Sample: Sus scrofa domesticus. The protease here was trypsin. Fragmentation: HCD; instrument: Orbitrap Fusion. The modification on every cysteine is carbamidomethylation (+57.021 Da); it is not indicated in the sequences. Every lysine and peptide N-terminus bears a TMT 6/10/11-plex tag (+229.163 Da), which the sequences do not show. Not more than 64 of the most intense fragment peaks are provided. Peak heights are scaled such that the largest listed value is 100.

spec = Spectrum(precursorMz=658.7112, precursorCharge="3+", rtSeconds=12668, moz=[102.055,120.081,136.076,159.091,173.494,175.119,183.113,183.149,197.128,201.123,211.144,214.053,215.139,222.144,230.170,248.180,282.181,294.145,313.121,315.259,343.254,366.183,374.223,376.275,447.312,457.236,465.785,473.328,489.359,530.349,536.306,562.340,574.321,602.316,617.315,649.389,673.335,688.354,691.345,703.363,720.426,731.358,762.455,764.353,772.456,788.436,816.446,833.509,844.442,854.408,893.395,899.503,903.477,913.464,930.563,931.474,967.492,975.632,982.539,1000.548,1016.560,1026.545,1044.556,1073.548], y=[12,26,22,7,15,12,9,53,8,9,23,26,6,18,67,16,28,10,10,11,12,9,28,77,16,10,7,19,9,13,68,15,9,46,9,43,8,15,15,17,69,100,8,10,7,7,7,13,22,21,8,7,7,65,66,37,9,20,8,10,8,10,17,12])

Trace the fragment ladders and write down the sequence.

At charge 3+, a precursor m/z of 658.7112 gives a neutral mass of 1973.112 Da.

y series, read from the C-terminus, starting from water plus a proton (19.018):
y1 376.275: +357.257 = K(+229.16)
y2 536.306: +160.031 = C(+57.02)
y3 649.389: +113.083 = L/I
y4 720.426: +71.037 = A
y5 833.509: +113.083 = L/I
y6 930.563: +97.054 = P
Step from the final y ion to the whole peptide (MH+): 1043.56 = residues not identified by this step

b series, read from the N-terminus, starting from a proton (1.007):
b2 374.223: +373.216 = possibly G + S, after taking off the terminal +229.16 (order not shown)
b4 602.316: +228.093 = possibly D + L/I, or E + V, or M + P, or N + N (order not shown)
b5 731.358: +129.042 = E
b6 844.442: +113.084 = L/I
b7 931.474: +87.032 = S
b8 1044.556: +113.082 = L/I

From these steps alone: [gap 373.216][gap 228.093]ELSLPLALCK. Any L could be I.

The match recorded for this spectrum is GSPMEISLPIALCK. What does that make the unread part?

373.216: [+229.1629]-GS, 373.216 by calculation
228.093: PM, 228.093 by calculation
Peptide mass: 1973.110 Da (calculated).

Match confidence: near certain, 99%
Marked peaks:
731.358: b(5)
376.275: y(1)
720.426: y(4)
536.306: y(2)
230.170: cleaved tag
930.563: y(6)
913.464: b(7)-18
183.149: int(LP-28)
602.316: b(4)
649.389: y(3)
931.474: b(7)
374.223: b(2)
282.181: int(PIA)
211.144: int(LP)
844.442: b(6)
703.363: a(5)
1044.556: b(8)
833.509: y(5)
102.055: Imm-E
1026.545: b(8)-18
183.113: int(IS-18)
201.123: int(IS)
574.321: a(4)
1016.560: a(8)
816.446: a(6)
465.785: y(6)^2
903.477: a(7)